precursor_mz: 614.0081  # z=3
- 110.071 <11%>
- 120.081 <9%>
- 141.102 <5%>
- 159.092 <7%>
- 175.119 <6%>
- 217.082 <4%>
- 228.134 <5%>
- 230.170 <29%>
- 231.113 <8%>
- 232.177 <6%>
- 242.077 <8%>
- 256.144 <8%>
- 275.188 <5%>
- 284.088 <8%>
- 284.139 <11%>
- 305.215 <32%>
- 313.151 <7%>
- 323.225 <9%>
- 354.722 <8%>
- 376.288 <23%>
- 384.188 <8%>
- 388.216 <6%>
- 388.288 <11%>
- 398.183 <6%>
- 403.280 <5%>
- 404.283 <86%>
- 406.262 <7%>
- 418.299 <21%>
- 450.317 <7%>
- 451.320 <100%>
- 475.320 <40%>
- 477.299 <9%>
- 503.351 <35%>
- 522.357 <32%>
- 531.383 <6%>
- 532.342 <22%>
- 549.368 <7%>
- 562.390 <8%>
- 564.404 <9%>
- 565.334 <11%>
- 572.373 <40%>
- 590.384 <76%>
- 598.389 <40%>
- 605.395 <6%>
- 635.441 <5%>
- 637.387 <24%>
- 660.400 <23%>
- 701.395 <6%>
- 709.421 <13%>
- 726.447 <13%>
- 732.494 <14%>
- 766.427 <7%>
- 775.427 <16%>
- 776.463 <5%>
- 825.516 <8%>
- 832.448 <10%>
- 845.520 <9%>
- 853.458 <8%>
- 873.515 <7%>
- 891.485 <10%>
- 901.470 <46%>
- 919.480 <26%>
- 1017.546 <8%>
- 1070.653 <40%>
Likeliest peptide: (+304.21)-VVSPWNSEDAK(+304.21) 99%
Molecular formula: C70[13C]14H132N16[15N]4O25
Monoisotopic mass: 1839.0024 Da
Matched intensity: 47%
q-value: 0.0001
From protein: Pyruvate dehydrogenase E1 component subunit beta, mitochondrial (Pdhb, Q9D051)
Residues: 174-184
Taxon: Mus musculus
Precursor neutral mass: 1839.002 Da
Ions assigned: 159.092 [immonium W] | 217.082 [int SE] | 256.144 [int PW-CO] | 284.139 [int PW] | 305.215 [intact tag] | 376.288 [a1] | 398.183 [int PWN] | 404.283 [b1] | 451.320 [y1] | 503.351 [b2] | 522.357 [y2] | 562.390 [a3] | 572.373 [b3-H2O] | 590.384 [b3] | 637.387 [y3] | 766.427 [y4] | 845.520 [a5] | 853.458 [y5] | 873.515 [b5]

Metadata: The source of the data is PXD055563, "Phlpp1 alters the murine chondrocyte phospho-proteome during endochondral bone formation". Sample: Mus musculus. Sample details: material: chondrocytes; extract: total protein (unenriched); fraction: 08. The proteins had been digested by trypsin. Analysis was carried out on Orbitrap Fusion Lumos.